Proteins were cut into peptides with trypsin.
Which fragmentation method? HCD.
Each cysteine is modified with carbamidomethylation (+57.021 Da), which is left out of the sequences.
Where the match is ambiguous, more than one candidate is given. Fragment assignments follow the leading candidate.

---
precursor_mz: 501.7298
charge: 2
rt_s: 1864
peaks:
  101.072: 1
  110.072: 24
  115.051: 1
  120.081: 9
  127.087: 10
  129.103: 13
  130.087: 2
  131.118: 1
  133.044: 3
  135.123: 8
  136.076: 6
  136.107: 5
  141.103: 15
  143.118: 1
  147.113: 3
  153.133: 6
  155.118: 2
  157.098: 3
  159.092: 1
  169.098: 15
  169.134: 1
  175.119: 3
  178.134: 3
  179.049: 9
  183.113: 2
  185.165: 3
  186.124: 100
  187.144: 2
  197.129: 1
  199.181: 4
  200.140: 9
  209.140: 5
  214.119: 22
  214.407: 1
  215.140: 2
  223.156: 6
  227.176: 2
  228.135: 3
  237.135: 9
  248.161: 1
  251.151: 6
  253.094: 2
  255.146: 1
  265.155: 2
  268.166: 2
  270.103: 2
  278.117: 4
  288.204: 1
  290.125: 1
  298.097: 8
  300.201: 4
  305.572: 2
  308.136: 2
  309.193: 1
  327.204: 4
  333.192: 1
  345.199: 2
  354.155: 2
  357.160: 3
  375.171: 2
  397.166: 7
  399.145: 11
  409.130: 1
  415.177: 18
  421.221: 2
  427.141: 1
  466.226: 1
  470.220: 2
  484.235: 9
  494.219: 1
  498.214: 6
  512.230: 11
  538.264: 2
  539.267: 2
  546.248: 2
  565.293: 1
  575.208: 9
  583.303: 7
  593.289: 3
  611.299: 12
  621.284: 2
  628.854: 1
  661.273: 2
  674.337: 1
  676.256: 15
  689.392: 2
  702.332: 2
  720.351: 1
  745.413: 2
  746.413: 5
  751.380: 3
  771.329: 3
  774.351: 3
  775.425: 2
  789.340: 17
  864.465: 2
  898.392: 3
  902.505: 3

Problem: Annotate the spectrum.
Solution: y1 179.049, y2 278.117, y3 415.177, y4 575.208, y5 676.256, y6 789.340, b2 214.119, b3 327.204, y3-H2O 397.166, y6-H2O 771.329, b3-H2O 309.193, a2 186.124, int LT-CO 187.144, int LT-H2O 197.129, int HV-CO 209.140, int LT 215.140, int HV 237.135, int CH-CO 270.103, int CH 298.097, int LTC-H2O 357.160, int LTC 375.171, int TCH 399.145, int TCHV 498.214, int LTCH 512.230, Imm-H 110.072, Imm-C(cam) 133.044

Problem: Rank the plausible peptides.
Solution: NVLTCHVC (firm)

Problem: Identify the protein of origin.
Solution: Collagen alpha-3(VI) chain (Col6a3, E9PWQ3), residues 2577 to 2584.

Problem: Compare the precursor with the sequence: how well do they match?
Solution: The calculated m/z is 501.7284, so the error is +2.8 ppm.

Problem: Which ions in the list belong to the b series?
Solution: b2 and b3.